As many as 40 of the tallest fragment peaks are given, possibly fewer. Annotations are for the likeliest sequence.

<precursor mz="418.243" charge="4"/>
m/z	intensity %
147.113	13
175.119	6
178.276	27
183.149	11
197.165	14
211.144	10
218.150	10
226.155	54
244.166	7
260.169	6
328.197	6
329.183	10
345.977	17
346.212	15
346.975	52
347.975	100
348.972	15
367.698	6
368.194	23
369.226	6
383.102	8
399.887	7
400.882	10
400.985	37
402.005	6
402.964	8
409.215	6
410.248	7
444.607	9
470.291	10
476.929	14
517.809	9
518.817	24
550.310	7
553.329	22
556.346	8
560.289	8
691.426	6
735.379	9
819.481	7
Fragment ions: y1 at 147.113; y2 at 218.150; y3-18 at 328.197; y3-17 at 329.183; y3 at 346.212; y8^2+ at 470.291; y12^3+ at 476.929; y9^2+ at 518.817; y10-98^2+ at 553.329; y5 at 556.346
Hits:
- KIPKS(ph)PLRNPLQAK (confidence 99%)
Modifications: phosphorylation on S5; Cleavages seen: 7 of 13

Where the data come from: Species in the dataset: Saccharomyces cerevisiae and Homo sapiens. Conditions of this sample: extract: phosphopeptides (Fe(III)-IMAC enrichment). Tandem mass spectra were obtained on Orbitrap Fusion Lumos.